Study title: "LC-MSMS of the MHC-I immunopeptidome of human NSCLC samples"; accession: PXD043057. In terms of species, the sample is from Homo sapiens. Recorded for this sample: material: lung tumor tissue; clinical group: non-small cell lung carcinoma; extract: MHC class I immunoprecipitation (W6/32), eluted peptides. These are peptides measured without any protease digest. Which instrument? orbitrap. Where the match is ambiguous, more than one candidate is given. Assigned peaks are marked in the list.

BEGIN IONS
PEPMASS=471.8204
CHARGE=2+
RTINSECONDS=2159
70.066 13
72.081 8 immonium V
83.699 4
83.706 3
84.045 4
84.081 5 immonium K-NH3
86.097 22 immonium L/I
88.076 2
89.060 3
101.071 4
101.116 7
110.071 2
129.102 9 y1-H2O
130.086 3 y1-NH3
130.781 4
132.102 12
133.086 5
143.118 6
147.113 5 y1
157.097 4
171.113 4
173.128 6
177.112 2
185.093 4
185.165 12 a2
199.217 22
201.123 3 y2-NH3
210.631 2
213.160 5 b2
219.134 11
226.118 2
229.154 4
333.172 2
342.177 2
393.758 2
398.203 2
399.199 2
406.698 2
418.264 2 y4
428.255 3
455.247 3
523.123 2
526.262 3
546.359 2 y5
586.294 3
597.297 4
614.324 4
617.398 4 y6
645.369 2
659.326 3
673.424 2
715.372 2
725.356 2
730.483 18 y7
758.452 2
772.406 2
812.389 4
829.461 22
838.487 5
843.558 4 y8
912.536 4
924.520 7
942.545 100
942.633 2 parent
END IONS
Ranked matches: {"VIIAKVTAK": 0.95}
Theoretical neutral mass: 941.6274 Da; Bond coverage: 6 of 8; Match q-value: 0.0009; Taxon: Homo sapiens